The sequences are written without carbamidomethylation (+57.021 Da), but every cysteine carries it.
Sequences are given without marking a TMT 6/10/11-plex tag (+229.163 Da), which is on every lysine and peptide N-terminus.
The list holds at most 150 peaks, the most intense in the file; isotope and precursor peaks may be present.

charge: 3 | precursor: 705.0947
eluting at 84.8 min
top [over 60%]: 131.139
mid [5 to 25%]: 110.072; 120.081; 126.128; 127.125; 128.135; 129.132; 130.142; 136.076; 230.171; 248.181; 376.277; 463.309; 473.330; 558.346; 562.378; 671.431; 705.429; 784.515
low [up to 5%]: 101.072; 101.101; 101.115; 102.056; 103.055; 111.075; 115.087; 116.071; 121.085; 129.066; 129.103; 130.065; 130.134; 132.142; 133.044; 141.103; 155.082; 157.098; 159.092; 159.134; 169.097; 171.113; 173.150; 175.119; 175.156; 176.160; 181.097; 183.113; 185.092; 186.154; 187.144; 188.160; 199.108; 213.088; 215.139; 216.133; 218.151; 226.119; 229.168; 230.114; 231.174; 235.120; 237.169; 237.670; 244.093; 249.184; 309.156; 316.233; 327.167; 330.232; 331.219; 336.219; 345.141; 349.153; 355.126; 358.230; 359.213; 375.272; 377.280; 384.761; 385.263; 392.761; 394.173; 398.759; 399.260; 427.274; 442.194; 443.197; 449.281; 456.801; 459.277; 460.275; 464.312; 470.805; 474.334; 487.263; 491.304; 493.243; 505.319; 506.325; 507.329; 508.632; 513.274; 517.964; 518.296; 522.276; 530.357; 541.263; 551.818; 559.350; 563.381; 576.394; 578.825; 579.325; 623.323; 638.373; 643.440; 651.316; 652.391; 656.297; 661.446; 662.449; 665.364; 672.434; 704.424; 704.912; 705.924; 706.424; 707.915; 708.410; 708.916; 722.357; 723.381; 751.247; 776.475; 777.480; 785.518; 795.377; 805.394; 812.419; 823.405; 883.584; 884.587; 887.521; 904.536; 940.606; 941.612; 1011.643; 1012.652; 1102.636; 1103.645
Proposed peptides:
  TQVLLVGAPTQDVVSK - 99%
Modifications: only the fixed ones
Share of listed intensity explained: 67%
Source protein: Phosphatidylinositol-glycan-specific phospholipase D (GPLD1, P80109)
Neutral mass: 2112.262 Da
Fragment assignments: imm. Q at 101.072, reporter at 126.128, reporter at 127.125, reporter at 128.135, reporter at 129.132, reporter at 130.134, reporter at 130.142, reporter at 131.139, reporter M+1 at 132.142, GAP internal at 226.119, intact tag at 230.171, intact tag M+1 at 231.174, PTQ-H2O internal at 309.156, PTQ internal at 327.167, b_1 at 331.219, TQD internal at 345.141, y_1 at 376.277, y_1 M+1 at 377.280, PTQD internal at 442.194, PTQD internal M+1 at 443.197, b_2 at 459.277, y_2 at 463.309, y_2 M+1 at 464.312, PTQDV internal at 541.263, y_8(2+) at 551.818, b_3 at 558.346, b_3 M+1 at 559.350, y_3 at 562.378, y_3 M+1 at 563.381, y_9-NH3(2+) at 578.825, y_9-NH3(2+) M+1 at 579.325, y_4-H2O at 643.440, y_4 at 661.446, y_4 M+1 at 662.449, b_4 at 671.431, b_4 M+1 at 672.434, y_5 at 776.475, y_5 M+1 at 777.480, b_5 at 784.515, b_5 M+1 at 785.518, b_6 at 883.584, b_6 M+1 at 884.587, y_6 at 904.536, b_7 at 940.606, b_7 M+1 at 941.612, b_8 at 1011.643, b_8 M+1 at 1012.652, y_8 at 1102.636, y_8 M+1 at 1103.645

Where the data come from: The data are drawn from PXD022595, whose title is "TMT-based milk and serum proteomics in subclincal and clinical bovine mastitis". Origin (species): Bos taurus. Naturally occurring bovine mastitis was studied by quantifying milk and serum proteome changes in healthy cows, cows with subclinical mastitis and cows with clinical mastitis. Samples from individual cows were TMT sixplex labelled together with a pooled internal standard and analysed by shotgun LC-MS/MS; these runs are the serum sets. The digest was prepared with trypsin. Acquisition instrument: Q Exactive.